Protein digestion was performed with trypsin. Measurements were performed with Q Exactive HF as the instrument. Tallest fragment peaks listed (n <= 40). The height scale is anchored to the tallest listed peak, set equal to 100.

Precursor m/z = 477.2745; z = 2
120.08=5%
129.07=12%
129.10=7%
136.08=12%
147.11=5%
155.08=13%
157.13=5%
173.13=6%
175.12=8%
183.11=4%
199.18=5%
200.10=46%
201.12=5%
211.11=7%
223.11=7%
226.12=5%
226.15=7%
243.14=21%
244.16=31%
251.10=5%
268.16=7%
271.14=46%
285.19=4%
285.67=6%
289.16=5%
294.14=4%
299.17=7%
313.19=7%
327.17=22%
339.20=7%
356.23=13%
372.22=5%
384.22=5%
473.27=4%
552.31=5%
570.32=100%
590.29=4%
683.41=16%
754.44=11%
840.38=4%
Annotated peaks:
147.11 y1 +K
244.16 y2 +P
372.22 y4 +GA
473.27 y5 +T
570.32 y6 +P
285.67 y6++
683.41 y7 +I
754.44 y8 +A
129.07 b2 +AG
200.10 b3 +A
271.14 b4 +A
384.22 b5 +I
129.10 y1-H2O
226.15 y2-H2O
552.31 y6-H2O
243.14 a4
356.23 a5
226.12 int(GAP)
313.19 int(GAAI)
327.17 int(PTGA)
Interpretation: AGAAIPTGAPK 0.99
Elemental formula: C42H72N12O13; Precursor mass error: +0.3 ppm; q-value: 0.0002; Order taken from the database: A1-G2, G8-A9